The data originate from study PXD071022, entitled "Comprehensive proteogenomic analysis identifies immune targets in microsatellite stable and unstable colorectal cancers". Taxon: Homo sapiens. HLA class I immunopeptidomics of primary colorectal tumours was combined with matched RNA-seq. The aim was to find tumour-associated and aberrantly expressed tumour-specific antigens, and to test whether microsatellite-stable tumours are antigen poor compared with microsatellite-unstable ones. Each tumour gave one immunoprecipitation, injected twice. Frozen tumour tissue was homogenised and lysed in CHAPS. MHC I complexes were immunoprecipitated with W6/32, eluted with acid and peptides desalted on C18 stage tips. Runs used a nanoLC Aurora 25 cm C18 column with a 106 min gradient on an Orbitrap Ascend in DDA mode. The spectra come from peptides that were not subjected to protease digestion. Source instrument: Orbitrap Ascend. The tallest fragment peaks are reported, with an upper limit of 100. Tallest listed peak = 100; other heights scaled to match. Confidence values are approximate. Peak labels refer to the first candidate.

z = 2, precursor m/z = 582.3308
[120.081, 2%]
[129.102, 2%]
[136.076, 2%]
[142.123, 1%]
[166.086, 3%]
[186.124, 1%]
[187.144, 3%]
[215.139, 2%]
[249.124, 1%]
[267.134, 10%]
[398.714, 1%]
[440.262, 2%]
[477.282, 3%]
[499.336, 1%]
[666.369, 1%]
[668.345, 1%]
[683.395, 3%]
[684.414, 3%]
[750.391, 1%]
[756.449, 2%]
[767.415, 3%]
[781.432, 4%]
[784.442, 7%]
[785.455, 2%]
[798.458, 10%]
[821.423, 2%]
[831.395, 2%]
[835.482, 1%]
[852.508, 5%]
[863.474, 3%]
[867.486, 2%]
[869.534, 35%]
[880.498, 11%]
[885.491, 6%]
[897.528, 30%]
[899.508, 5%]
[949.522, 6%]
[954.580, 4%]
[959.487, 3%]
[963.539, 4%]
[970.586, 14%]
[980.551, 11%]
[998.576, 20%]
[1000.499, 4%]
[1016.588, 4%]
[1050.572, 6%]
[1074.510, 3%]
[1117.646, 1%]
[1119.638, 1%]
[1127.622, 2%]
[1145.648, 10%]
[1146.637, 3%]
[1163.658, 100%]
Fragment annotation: 166.086 is y1; 267.134 is y2; 821.423 is y7; 949.522 is y8; 1050.572 is y9; 215.139 is b2; 499.336 is b4; 684.414 is b6; 798.458 is b7; 897.528 is b8; 998.576 is b9; 249.124 is y2-H2O; 781.432 is b7-NH3; 880.498 is b8-NH3; 440.262 is b8-H2O^2; 187.144 is a2; 869.534 is a8; 970.586 is a9; 1163.658 is prec; 120.081 is imm(F)
Best match: ITKRGQNVTF (0.99)
Theoretical neutral mass: 1162.6459 Da
Share of listed intensity explained: 72%
Backbone bonds with an ion: 8 of 9
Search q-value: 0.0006
Source protein: T cell receptor beta variable 7-9 (TRBV7-9, P04435)
Precursor neutral mass: 1162.647 Da
Order taken from the database: G5-Q6
Further peaks fit a co-eluting peptide: YPNRNWKDA (2+), giving 831.395 is b6; 959.487 is b7; 1000.499 is y8; 1074.510 is b8